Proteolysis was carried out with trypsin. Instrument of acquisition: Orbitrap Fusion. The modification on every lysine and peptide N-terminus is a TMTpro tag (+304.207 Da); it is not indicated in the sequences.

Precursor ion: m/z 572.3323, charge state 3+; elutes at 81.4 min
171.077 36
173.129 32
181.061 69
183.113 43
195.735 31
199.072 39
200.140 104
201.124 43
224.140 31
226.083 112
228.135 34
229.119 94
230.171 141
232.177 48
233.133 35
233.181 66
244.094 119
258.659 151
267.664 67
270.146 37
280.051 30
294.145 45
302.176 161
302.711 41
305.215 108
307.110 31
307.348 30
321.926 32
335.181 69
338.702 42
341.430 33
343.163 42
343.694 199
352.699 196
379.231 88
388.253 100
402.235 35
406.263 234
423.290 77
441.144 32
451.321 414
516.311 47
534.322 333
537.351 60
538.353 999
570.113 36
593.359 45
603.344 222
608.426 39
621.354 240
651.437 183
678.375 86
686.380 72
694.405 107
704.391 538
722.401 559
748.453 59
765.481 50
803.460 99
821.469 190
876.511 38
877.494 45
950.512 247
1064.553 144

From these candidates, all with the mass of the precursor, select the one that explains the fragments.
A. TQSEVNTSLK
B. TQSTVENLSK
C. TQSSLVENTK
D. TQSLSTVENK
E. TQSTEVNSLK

Selected: B, TQSTVENLSK. The counts of b and y ions that match are 6 for A, 11 for B, 5 for C, 6 for D and 9 for E.

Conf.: 99%
Peak annotations:
* 173.13 = internal TV-CO
* 183.11 = internal TV-H2O
* 200.14 = internal NL-CO
* 201.12 = internal TV
* 226.08 = internal EN-H2O
* 228.14 = internal NL
* 229.12 = internal VE
* 244.09 = internal EN
* 305.22 = cleaved tag
* 343.16 = internal VEN
* 406.26 = b1
* 451.32 = y1
* 516.31 = b2-H2O
* 534.32 = b2
* 538.35 = y2
* 593.36 = a3
* 603.34 = b3-H2O
* 621.35 = b3
* 651.44 = y3
* 694.41 = a4
* 704.39 = b4-H2O
* 722.40 = b4
* 748.45 = y4-NH3
* 765.48 = y4
* 803.46 = b5-H2O
* 821.47 = b5
* 876.51 = y5-H2O
* 877.49 = y5-NH3
* 950.51 = b6
* 1064.55 = b7